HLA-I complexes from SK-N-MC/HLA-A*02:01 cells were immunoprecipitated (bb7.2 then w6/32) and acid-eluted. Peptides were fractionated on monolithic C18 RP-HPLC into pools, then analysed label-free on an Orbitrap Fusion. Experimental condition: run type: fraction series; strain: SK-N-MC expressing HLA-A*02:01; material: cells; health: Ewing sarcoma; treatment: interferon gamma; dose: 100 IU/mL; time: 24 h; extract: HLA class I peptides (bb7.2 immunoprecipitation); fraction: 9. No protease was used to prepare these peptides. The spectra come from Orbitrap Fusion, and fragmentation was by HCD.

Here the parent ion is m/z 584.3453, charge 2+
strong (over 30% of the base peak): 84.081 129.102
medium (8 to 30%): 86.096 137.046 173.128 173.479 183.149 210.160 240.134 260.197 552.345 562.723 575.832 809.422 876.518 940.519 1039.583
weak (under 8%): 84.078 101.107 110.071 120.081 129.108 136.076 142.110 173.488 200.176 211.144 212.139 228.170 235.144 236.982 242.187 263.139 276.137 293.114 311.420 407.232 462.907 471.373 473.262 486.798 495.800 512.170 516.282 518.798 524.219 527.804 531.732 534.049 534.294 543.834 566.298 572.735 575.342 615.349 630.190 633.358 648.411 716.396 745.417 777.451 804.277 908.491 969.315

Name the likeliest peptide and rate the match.
KVYEKLM[Oxidation]KI (very high)

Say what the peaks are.
y2 at 260.20, y3 at 407.23, y5 at 648.41, y6 at 777.45, y7 at 940.52, y8 at 1039.58, b2 at 228.17, b7 at 908.49, b8^2 at 518.80, y2-H2O at 242.19, y7-CH4SO at 876.52, b2-H2O at 210.16, b2-NH3 at 211.14, a1 at 101.11, a2 at 200.18, parent-CH4SO^2 at 552.35, parent-H2O^2 at 575.34, parent-NH3^2 at 575.83, internal YEKL at 534.29, imm(K-NH3) at 84.08, imm(L/I) at 86.10, imm(Y) at 136.08